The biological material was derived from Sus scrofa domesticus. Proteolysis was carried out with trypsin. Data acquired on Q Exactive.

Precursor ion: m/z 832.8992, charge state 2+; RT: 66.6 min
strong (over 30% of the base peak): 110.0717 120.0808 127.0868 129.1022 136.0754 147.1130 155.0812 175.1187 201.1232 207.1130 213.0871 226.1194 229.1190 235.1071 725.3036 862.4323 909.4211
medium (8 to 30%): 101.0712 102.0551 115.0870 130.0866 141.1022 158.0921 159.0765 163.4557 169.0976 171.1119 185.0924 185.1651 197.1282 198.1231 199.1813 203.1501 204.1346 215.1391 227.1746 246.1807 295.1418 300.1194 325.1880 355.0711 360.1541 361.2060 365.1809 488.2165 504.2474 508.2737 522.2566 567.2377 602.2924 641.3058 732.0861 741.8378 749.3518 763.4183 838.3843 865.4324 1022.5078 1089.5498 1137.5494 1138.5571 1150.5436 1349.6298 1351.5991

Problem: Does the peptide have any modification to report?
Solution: No.

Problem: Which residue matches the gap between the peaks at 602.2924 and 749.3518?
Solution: The gap is 147.0594, which matches phenylalanine (F), residue mass 147.0684.

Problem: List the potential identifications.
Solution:
* DISPDFQLFSSSHGK, 0.99

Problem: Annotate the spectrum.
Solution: 147.1130: y1, 204.1346: y2, 602.2924: y6, 749.3518: y7, 862.4323: y8, 1137.5494: y10, 1349.6298: y12, 229.1190: b2, 1150.5436: b10, 129.1022: y1-H2O, 130.0866: y1-NH3, 201.1232: a2, 300.1194: internal SPD, 360.1541: internal PDF, 488.2165: internal PDFQ, 504.2474: internal DFQL, 101.0712: immonium Q, 110.0717: immonium H, 120.0808: immonium F, 1138.5571: y10 13C

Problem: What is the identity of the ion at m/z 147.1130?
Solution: m/z 147.1130, ion y1, the last residue (K), charge 1+.